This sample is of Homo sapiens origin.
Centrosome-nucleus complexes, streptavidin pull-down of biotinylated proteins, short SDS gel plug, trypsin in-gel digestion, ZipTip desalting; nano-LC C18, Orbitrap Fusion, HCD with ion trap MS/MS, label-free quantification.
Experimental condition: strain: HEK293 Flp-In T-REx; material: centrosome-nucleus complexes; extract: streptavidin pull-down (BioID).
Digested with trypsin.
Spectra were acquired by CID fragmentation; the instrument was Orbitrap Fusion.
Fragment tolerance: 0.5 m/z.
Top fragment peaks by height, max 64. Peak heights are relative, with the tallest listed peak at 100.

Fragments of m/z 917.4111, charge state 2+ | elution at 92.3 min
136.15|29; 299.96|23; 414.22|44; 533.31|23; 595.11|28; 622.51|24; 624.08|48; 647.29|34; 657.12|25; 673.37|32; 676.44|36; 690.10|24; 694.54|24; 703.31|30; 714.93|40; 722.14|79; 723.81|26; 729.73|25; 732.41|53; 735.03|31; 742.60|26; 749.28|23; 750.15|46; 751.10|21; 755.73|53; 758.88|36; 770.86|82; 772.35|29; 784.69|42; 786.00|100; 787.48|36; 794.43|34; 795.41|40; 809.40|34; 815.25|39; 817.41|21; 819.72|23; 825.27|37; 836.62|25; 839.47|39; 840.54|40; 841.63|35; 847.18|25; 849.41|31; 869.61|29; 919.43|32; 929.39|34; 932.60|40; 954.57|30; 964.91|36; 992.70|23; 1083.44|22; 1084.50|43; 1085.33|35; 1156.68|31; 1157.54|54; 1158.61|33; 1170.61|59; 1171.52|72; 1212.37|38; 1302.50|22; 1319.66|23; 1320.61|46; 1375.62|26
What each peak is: imm. Y 136.15, b5 533.31, b6-NH3 647.29, y7 742.60, y8 839.47, y9 954.57, y10 1083.44, y11 1170.61
Top hit: AAYLNMSEDPSHPSMAL
ID confidence: highly likely, 85%
Calculated mass: 1832.8073 Da | Cleavages seen: 6 of 16 | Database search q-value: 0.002 | Measured neutral mass: 1832.808 Da | Cleavage: one end was not made by the enzyme | Residues the ladder does not order: A1-N5, S11-L17